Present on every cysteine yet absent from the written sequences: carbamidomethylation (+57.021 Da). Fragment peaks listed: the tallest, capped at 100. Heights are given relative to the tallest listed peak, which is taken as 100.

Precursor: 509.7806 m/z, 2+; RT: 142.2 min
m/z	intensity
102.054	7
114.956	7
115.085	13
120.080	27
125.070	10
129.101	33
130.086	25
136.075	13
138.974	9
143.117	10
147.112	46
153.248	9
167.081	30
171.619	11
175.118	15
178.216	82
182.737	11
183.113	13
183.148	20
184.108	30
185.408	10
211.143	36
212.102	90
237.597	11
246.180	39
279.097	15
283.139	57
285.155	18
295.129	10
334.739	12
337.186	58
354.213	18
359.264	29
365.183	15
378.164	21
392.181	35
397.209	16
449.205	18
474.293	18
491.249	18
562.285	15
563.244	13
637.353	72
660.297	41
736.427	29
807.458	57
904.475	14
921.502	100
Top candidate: PNAVYDIVK
Match probability: 99%
Modified residues: none
Monoisotopic mass: 1017.5495 Da
Matched intensity: 64%
Species: Homo sapiens
Observed mass: 1017.547 Da
Specificity: one end was not made by the enzyme
Order taken from the database: none
Fragment matches: 129.10 (y1-H2O); 130.09 (y1-NH3); 136.08 (immonium Y); 147.11 (y1); 184.11 (a2); 212.10 (b2); 246.18 (y2); 279.10 (int YD); 283.14 (b3); 285.16 (int NAV); 359.26 (y3); 365.18 (b4-NH3); 378.16 (int VYD); 392.18 (int YDI); 449.21 (int AVYD); 474.29 (y4); 491.25 (int VYDI); 637.35 (y5); 660.30 (b6); 736.43 (y6); 807.46 (y7); 904.48 (y8-NH3); 921.50 (y8)

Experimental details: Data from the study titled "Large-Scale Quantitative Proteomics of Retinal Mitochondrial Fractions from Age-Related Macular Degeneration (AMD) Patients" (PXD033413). The specimen is from Homo sapiens. Experimental condition: material: retinal pigment epithelium, organelle-enriched fraction; clinical group: early AMD (Minnesota Grading System stage 2). enzyme=trypsin. Mass spectrometer used: Orbitrap Fusion Lumos.